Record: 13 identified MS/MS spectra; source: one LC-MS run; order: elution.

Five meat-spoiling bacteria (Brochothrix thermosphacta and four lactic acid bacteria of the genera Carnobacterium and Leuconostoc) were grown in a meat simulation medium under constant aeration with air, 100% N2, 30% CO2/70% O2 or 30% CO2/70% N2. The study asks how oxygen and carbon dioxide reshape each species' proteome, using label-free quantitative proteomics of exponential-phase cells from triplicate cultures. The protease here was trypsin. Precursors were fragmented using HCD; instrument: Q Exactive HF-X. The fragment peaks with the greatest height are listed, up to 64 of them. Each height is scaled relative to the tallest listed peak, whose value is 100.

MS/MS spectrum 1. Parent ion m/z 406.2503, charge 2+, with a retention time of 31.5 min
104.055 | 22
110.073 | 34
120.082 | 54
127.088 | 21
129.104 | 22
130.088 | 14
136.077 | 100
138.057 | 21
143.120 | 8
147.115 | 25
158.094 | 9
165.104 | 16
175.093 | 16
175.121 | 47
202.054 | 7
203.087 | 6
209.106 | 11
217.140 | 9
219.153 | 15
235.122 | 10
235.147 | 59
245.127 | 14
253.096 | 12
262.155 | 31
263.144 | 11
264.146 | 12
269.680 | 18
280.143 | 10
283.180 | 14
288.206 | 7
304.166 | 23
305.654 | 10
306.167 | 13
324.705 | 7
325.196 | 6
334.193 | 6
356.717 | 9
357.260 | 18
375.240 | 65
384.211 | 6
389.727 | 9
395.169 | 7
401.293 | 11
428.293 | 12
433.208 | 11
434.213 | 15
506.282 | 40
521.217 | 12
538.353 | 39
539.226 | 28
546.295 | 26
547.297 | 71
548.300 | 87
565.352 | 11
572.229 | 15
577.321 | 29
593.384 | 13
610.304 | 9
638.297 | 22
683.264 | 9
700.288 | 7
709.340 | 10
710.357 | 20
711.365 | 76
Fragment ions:
- 110.073: imm(H)
- 120.082: imm(F)
- 129.104: y1-H2O
- 130.088: y1-NH3
- 147.115: y1
- 219.153: a2
- 283.180: y5++
- 356.717: y6++
- 384.211: b3
- 428.293: y4
- 565.352: y5
Putative IDs:
  VFHAPLK, 0.90
PTMs: none; Chemical formula: C40H62N10O8; Measured neutral mass: 810.486 Da

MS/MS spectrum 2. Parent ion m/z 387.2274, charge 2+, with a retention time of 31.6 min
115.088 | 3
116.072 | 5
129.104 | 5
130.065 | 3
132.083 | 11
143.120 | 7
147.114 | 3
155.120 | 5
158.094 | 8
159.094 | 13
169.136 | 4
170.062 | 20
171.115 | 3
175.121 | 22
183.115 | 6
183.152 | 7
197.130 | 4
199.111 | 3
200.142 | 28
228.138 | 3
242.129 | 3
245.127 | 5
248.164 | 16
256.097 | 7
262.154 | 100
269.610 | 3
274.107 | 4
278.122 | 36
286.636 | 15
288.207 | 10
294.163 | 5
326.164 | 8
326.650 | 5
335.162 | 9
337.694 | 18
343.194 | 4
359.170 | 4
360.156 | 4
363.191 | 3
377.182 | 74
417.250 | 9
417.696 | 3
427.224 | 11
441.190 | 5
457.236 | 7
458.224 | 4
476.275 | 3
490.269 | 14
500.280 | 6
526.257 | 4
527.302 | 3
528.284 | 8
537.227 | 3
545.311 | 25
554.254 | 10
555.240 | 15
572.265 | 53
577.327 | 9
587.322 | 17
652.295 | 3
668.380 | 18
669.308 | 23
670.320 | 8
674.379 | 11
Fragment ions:
- 129.104: y1-H2O
- 147.114: y1
- 169.136: a2
- 197.130: b2
- 248.164: y2
- 337.694: y6++
- 363.191: y3
- 476.275: y4
- 577.327: y5
- 674.379: y6
Putative IDs:
  VPTLDTK, 0.90
PTMs: none; Chemical formula: C34H60N8O12; Protein: Polysaccharide biosynthesis protein (KII88_04485, A0AB35FZ21); Position in protein: 96-102; Taxon: Leuconostoc gelidum; Measured neutral mass: 772.440 Da
Another precursor seems to contribute: WRNDPIDSR (3+), giving y1 175.121, y2 262.154, b2 343.194, y3 377.182, b3 457.236, y4 490.269, b4 572.265, y5 587.322

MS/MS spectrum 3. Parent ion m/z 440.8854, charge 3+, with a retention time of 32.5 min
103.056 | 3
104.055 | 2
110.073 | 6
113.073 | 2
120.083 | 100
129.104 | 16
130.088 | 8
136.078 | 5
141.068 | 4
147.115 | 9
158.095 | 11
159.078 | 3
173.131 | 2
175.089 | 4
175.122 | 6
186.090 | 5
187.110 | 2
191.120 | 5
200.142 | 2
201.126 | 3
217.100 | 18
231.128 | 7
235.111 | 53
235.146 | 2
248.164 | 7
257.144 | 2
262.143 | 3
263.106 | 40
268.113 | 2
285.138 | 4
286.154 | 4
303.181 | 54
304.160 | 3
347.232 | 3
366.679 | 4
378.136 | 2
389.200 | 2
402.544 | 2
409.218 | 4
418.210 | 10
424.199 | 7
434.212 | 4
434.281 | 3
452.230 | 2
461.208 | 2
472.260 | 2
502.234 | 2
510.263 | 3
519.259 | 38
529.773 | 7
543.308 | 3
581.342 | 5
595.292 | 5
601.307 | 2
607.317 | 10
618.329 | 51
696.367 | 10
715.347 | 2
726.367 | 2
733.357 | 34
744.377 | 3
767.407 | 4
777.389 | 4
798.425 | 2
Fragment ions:
- 110.073: imm(H)
- 120.083: imm(F)
- 129.104: y1-H2O
- 130.088: y1-NH3
- 147.115: y1
- 200.142: internal AK
- 235.111: a2
- 262.143: y2
- 263.106: b2
- 304.160: y5++
- 378.136: b3
- 402.544: y10+++
- 409.218: y3
- 452.230: internal DAKH
- 461.208: internal PTFD
- 472.260: y8++
- 510.263: y4
- 529.773: y9++
- 607.317: y5
- 726.367: y6-H2O
- 744.377: y6
Putative IDs:
  DFDAKHPTFDK, 0.99
PTMs: none; Chemical formula: C60H85N15O19; Measured neutral mass: 1319.634 Da
Another precursor seems to contribute: FDVTDQR (2+), giving y1 175.122, y2 303.181, y3 418.210, y4 519.259, y5 618.329, y6 733.357

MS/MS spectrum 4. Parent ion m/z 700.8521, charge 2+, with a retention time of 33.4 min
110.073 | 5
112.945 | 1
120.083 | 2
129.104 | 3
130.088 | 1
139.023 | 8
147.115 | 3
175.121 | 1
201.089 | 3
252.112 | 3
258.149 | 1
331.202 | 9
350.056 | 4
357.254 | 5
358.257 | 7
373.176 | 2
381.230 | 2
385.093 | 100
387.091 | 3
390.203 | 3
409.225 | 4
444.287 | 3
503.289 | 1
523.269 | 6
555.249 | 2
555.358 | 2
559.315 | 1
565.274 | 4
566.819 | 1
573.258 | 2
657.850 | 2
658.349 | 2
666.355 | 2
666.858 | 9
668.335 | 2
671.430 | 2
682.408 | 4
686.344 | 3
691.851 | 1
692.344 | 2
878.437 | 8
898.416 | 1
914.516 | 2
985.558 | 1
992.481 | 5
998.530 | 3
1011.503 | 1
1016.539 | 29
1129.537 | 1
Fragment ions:
- 110.073: imm(H)
- 129.104: y1-H2O
- 130.088: y1-NH3
- 147.115: y1
- 258.149: y2-H2O
- 373.176: y3-NH3
- 381.230: a4
- 390.203: y3
- 409.225: b4
- 503.289: y4
- 523.269: b5
- 565.274: y9++
- 666.355: y5
- 691.851: prec-H2O++
- 692.344: prec-NH3++
- 878.437: y7
- 898.416: b8
- 992.481: y8
- 1011.503: b9
- 1129.537: y9
Putative IDs:
  ASLHNPDYLNEK, 0.99
PTMs: none; Chemical formula: C61H93N17O21; Measured neutral mass: 1399.690 Da

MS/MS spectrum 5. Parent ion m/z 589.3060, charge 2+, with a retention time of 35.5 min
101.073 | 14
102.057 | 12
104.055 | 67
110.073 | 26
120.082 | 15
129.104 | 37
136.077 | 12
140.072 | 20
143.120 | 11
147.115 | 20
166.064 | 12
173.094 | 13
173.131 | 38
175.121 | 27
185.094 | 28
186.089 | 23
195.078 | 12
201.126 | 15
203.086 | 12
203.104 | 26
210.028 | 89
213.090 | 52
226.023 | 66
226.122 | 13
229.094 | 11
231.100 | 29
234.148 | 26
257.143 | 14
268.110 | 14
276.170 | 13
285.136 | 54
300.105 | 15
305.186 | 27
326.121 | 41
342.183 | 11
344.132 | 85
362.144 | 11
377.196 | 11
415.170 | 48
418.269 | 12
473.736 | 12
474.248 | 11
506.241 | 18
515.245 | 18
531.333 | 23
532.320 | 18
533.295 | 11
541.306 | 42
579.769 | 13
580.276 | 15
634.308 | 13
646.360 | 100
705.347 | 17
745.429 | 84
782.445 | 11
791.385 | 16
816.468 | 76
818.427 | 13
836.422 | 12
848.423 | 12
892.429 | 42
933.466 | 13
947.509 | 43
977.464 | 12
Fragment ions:
- 102.057: a1
- 104.055: imm(M)
- 129.104: y1-H2O
- 147.115: y1
- 203.086: internal MA
- 203.104: a2
- 213.090: b2-H2O
- 229.094: internal NN
- 231.100: b2
- 234.148: y2
- 305.186: y3
- 342.183: internal NNL
- 344.132: b3-H2O
- 362.144: b3
- 415.170: b4-H2O
- 418.269: y4
- 532.320: y5
- 646.360: y6
- 745.429: y7
- 816.468: y8
- 947.509: y9
Putative IDs:
  ETMAVNNLASK, 0.99
PTMs: none; Chemical formula: C48H84N14O18S; Measured neutral mass: 1176.597 Da

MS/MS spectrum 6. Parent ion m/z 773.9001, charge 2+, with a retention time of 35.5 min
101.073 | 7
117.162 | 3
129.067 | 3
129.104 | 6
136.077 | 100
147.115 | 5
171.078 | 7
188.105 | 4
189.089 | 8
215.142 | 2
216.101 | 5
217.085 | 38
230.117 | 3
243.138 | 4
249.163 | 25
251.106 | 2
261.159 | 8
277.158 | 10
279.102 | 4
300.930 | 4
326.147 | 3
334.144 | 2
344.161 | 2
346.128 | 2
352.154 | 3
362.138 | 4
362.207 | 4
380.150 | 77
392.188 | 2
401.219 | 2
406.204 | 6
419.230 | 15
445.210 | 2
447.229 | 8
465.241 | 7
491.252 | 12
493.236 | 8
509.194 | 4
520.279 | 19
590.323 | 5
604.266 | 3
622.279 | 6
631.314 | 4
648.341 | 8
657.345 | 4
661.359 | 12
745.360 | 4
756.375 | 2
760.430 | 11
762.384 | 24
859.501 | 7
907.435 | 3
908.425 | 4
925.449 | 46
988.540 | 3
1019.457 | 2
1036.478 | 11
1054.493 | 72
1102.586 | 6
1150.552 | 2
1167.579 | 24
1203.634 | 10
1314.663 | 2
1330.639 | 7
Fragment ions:
- 101.073: imm(Q)
- 129.104: y1-H2O
- 147.115: y1
- 188.105: a2
- 216.101: b2
- 326.147: b3-H2O
- 344.161: b3
- 445.210: b4
- 491.252: y5
- 590.323: y6
- 657.345: y13-H2O++
- 661.359: y7
- 760.430: y8
- 859.501: y9
- 988.540: y10
- 1102.586: y11
- 1203.634: y12
- 1314.663: y13-NH3
Putative IDs:
  NTQTNEVVAVGSEAK, 0.90
PTMs: none; Chemical formula: C63H107N19O26; Measured neutral mass: 1545.786 Da
Another precursor seems to contribute: TDYIEYNQTGTNK (2+), giving b2 217.085, y2 261.159, y3 362.207, b3 380.150, y4 419.230, b4 493.236, y5 520.279, b5 622.279, y6 648.341, y7 762.384, y8 925.449, y9 1054.493, y10 1167.579, y11 1330.639

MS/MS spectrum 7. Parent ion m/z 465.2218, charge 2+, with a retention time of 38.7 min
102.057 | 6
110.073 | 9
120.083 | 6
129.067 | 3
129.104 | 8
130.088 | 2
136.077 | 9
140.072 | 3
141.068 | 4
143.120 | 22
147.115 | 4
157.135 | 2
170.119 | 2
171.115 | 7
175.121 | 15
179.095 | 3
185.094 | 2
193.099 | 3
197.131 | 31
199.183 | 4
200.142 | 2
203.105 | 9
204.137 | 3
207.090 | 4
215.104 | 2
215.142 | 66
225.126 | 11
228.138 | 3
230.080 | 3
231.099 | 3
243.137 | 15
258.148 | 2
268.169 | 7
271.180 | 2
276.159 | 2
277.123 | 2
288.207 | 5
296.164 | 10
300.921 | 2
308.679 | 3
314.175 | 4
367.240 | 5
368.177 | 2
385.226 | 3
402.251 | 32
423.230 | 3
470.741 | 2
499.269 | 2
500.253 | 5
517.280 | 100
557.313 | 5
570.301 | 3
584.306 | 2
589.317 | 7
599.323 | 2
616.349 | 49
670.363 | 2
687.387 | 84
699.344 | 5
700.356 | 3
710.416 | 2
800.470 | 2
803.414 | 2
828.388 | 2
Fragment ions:
- 102.057: imm(E)
- 120.083: imm(F)
- 129.104: y1-H2O
- 130.088: y1-NH3
- 147.115: y1
- 203.105: a2
- 231.099: b2
- 258.148: y2-H2O
- 276.159: y2
- 423.230: y3
- 570.301: y4
- 699.344: y5
- 828.388: y6
Putative IDs:
  TEEFFEK, 0.90
PTMs: none; Chemical formula: C43H60N8O15; Protein: dTDP-4-dehydrorhamnose 3,5-epimerase family protein (KIJ12_08705, A0A9Q3SZ23); Position in protein: 2-8; Taxon: Leuconostoc gasicomitatum; Measured neutral mass: 928.429 Da
Another precursor seems to contribute: ELAVDNIR (2+), giving y1 175.121, b2 243.137, y2 288.207, b3 314.175, y3 402.251, y4 517.280, y5 616.349, y6 687.387, y7 800.470

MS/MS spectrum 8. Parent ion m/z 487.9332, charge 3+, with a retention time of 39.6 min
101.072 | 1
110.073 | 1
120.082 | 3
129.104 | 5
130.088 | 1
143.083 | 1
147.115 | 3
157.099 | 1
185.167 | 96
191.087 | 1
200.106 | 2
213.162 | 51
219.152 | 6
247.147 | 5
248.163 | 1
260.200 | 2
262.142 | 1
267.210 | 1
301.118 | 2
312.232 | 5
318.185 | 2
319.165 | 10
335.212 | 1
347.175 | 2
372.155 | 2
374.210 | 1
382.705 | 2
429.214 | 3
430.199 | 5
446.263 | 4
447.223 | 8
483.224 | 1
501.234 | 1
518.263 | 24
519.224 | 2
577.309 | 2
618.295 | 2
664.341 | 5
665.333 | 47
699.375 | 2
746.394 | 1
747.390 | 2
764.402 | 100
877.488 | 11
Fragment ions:
- 129.104: y1-H2O
- 130.088: y1-NH3
- 147.115: y1
- 260.200: y2
- 446.263: y4
- 577.309: y5
- 664.341: y6
- 699.375: b7
Putative IDs:
  AKLEEAGVSMGEIK, 0.90
PTMs: none; Chemical formula: C62H108N16O22S; Measured neutral mass: 1460.778 Da
Another precursor seems to contribute: VIVFAQGDK (2+), giving b2 213.162, y2 262.142, b3 312.232, y3 319.165, y4 447.223, y5 518.263, y6 665.333, y7 764.402, y8 877.488

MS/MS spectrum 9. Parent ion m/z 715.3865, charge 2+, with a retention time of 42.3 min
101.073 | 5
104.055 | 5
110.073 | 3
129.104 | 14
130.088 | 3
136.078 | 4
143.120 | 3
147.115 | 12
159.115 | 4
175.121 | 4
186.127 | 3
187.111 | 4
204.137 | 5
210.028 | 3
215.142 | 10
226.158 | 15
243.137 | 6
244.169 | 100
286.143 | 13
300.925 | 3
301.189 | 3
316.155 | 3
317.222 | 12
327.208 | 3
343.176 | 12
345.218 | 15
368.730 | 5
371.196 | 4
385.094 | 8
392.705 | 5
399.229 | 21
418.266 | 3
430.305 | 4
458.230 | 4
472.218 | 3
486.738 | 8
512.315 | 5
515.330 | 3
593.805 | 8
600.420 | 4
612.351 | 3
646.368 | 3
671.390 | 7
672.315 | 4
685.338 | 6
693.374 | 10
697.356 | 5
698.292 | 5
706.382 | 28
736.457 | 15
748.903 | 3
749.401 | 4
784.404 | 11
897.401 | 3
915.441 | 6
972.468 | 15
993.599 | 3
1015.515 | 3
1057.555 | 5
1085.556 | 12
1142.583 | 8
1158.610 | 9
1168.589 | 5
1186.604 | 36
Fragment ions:
- 104.055: imm(M)
- 129.104: y1-H2O
- 130.088: y1-NH3
- 147.115: y1
- 215.142: internal LT
- 226.158: y2-H2O
- 244.169: y2
- 327.208: y3-H2O
- 343.176: b3
- 345.218: y3
- 392.705: b8++
- 458.230: b9++
- 472.218: b4
- 486.738: b10++
- 515.330: y5
- 593.805: b12++
- 646.368: y6
- 685.338: b7
- 706.382: prec-H2O++
- 784.404: b8
- 915.441: b9
- 972.468: b10
- 1057.555: a11
- 1085.556: b11
- 1158.610: a12
- 1168.589: b12-H2O
- 1186.604: b12
Putative IDs:
  RADEAAAVMGLTPK, 0.99
PTMs: none; Chemical formula: C60H104N18O20S; Measured neutral mass: 1428.758 Da

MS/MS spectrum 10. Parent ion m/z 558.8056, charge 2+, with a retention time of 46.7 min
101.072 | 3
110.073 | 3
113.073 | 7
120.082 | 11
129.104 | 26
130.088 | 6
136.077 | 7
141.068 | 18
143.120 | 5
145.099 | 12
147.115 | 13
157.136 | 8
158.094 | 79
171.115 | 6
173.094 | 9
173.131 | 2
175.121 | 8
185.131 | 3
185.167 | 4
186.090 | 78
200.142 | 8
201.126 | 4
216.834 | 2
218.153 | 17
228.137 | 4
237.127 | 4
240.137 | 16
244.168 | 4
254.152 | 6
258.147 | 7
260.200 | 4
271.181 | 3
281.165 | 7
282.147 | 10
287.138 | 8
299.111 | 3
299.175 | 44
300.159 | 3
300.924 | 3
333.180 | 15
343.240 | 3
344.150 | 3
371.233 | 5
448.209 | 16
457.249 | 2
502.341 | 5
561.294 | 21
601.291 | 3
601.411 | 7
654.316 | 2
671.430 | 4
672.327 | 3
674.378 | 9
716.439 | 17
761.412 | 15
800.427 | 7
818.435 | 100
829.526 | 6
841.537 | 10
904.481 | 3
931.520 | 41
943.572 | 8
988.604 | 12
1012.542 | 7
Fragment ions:
- 129.104: y1-H2O
- 130.088: y1-NH3
- 143.120: internal IG-CO
- 147.115: y1
- 157.136: internal AI-CO
- 158.094: a2
- 171.115: internal IG
- 185.131: internal AI
- 186.090: b2
- 200.142: y2-H2O
- 201.126: y2-NH3
- 218.153: y2
- 240.137: internal IGS-H2O
- 258.147: internal IGS
- 271.181: a3
- 281.165: b3-H2O
- 282.147: b3-NH3
- 299.175: b3
- 333.180: y3
- 344.150: internal IDD
- 371.233: internal IGSI
- 448.209: y4
- 561.294: y5
- 674.378: y6
- 761.412: y7
- 800.427: y8-H2O
- 818.435: y8
- 931.520: y9
Putative IDs:
  NAIGSIIDDAK, 0.99
PTMs: none; Chemical formula: C47H81N13O18; Measured neutral mass: 1115.597 Da

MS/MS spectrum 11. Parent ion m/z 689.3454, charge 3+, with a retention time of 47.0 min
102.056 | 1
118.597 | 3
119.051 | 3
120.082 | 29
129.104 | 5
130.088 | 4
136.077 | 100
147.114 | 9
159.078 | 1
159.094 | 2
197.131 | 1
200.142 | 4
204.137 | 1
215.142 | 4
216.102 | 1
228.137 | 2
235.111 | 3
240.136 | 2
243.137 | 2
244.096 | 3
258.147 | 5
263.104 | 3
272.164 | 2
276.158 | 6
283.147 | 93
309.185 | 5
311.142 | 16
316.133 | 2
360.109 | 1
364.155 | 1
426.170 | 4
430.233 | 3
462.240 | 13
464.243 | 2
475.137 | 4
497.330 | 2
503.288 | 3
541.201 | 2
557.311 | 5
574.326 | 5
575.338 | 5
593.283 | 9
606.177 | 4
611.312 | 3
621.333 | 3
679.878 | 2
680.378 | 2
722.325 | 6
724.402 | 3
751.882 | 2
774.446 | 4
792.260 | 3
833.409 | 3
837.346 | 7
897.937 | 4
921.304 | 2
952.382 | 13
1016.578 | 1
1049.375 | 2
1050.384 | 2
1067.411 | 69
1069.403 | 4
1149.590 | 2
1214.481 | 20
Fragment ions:
- 102.056: imm(E)
- 120.082: imm(F)
- 129.104: y1-H2O
- 130.088: y1-NH3
- 136.077: imm(Y)
- 147.114: y1
- 159.078: b2
- 204.137: y2
- 272.164: b3
- 430.233: y4
- 751.882: y13++
- 833.409: y14++
- 897.937: y15++
Putative IDs:
  TGIEYFAFHDRDLAPEGK, 0.90
PTMs: none; Chemical formula: C94H136N24O29; Protein: Xylose isomerase (xylA, A0ABS7V105); Position in protein: 95-112; Taxon: Leuconostoc gelidum; Measured neutral mass: 2065.014 Da

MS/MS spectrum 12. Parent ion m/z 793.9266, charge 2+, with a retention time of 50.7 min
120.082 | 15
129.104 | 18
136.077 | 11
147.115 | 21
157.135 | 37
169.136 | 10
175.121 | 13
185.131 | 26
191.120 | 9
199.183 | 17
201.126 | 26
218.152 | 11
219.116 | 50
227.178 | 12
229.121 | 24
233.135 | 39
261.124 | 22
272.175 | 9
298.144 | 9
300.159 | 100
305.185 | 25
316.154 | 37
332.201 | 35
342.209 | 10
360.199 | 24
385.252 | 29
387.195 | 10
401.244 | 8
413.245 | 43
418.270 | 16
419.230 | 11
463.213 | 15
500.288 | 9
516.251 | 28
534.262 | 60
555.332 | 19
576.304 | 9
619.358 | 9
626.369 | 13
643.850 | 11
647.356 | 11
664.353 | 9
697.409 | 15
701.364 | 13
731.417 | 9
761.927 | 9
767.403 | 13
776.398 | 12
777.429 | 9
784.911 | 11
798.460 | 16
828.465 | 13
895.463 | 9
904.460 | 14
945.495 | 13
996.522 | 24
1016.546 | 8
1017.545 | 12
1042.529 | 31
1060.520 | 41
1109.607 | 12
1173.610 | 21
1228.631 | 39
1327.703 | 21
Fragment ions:
- 129.104: y1-H2O
- 147.115: y1
- 157.135: a2
- 185.131: b2
- 201.126: y2-NH3
- 218.152: y2
- 300.159: b3
- 305.185: y3
- 342.209: internal IDL
- 385.252: a4
- 401.244: y4-NH3
- 413.245: b4
- 418.270: y4
- 555.332: y5
- 626.369: y6
- 643.850: y12++
- 697.409: y7
- 701.364: y13++
- 784.911: prec-NH3++
- 798.460: y8
- 945.495: y9
- 996.522: y10-CH4SO
- 1060.520: y10
- 1109.607: y11-CH4SO
- 1173.610: y11
Putative IDs:
  AIDLLDM[+15.9949]TAAHLSAK selected as M+1, 0.90
  M[+15.9949]IVNGDISQIDLPR, 0.05
PTMs: oxidation on M7; Chemical formula: C68H116N18O23S; Measured neutral mass: 1585.839 Da (M+1 peak)

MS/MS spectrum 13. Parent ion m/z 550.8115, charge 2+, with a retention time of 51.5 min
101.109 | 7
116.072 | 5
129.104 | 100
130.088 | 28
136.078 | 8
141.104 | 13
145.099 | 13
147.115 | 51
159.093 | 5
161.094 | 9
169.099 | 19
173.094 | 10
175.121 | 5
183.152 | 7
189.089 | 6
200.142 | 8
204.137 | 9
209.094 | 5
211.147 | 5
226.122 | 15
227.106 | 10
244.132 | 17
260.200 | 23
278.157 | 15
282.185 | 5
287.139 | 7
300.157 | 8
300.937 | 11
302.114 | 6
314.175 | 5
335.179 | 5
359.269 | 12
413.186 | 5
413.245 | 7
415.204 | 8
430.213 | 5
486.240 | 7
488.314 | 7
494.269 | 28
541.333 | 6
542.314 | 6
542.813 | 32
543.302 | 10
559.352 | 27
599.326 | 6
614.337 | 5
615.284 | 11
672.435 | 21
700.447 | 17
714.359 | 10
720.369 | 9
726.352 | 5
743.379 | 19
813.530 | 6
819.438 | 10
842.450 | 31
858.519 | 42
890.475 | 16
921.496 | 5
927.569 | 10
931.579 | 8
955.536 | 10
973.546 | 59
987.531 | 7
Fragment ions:
- 101.109: imm(K)
- 129.104: y1-H2O
- 130.088: y1-NH3
- 147.115: y1
- 183.152: a2
- 211.147: b2
- 278.157: y2
- 282.185: b3
- 494.269: y9++
- 720.369: y6
- 819.438: y7
- 890.475: y8
- 987.531: y9
Putative IDs:
  LPAVDVIDMK, 0.99
PTMs: none; Chemical formula: C49H85N11O15S; Protein: Replication restart protein PriA (priA, A0AB35FZ05); Position in protein: 459-468; Taxon: Leuconostoc gelidum; Measured neutral mass: 1099.608 Da
Another precursor seems to contribute: TANIDVLVVR (2+), giving b2 173.094, y1 175.121, b3 287.139, y6 700.447, y7 813.530, y8 927.569